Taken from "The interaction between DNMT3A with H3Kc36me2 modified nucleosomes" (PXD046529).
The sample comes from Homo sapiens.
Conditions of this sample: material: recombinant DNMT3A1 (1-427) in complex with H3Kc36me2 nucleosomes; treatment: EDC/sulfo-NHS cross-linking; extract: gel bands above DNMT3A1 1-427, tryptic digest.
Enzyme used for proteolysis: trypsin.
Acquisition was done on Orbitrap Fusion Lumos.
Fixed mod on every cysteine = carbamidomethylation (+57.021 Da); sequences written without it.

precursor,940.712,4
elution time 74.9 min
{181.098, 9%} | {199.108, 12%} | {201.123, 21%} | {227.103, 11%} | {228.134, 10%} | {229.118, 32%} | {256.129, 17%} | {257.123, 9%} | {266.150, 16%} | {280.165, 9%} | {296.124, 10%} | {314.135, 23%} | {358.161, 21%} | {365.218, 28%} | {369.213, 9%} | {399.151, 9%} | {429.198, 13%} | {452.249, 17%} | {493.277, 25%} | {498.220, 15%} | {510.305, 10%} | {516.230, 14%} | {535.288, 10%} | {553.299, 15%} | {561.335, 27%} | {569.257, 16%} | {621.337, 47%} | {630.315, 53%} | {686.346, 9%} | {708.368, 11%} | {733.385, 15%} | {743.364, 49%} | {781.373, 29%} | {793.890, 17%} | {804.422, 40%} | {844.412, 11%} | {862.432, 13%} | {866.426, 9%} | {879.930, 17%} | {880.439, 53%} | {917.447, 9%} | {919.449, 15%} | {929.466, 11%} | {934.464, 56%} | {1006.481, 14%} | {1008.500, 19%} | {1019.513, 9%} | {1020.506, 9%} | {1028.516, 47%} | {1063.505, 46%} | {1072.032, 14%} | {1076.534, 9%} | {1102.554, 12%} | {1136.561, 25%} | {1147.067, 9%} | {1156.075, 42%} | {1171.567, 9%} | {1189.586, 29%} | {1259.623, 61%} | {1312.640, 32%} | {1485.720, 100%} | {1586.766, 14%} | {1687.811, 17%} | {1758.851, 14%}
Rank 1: VEEASPPAVQQPTDPASPTVATTPEPVGSDAGDKNATK - 99%
Matched intensity: 85% | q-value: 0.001
Assignments: 561.335 -> y5, 733.385 -> y7, 804.422 -> y8, 919.449 -> y9, 1006.481 -> y10, 1063.505 -> y11, 1259.623 -> y13, 630.315 -> y13 2+, 1485.720 -> y15, 743.364 -> y15 2+, 1586.766 -> y16, 793.890 -> y16 2+, 1687.811 -> y17, 844.412 -> y17 2+, 1758.851 -> y18, 879.930 -> y18 2+, 929.466 -> y19 2+, 1028.516 -> y21 2+, 1072.032 -> y22 2+, 1156.075 -> y24 2+, 1312.640 -> y27 2+, 229.118 -> b2, 358.161 -> b3, 429.198 -> b4, 516.230 -> b5, 781.373 -> b8, 880.439 -> b9, 1008.500 -> b10, 1136.561 -> b11, 1019.513 -> y21-H2O 2+, 1147.067 -> y24-H2O 2+, 498.220 -> b5-H2O, 862.432 -> b9-H2O, 201.123 -> a2, 181.098 -> int. PT-H2O, 199.108 -> int. PT, 227.103 -> int. PE, 228.134 -> int. VQ, 256.129 -> int. ASP, 257.123 -> int. QQ, 266.150 -> int. PPA, 296.124 -> int. PTD-H2O, 314.135 -> int. PTD, 365.218 -> int. PPAV, 369.213 -> int. PTVA, 493.277 -> int. PPAVQ, 553.299 -> int. PASPTV, 569.257 -> int. PTDPAS, 621.337 -> int. PPAVQQ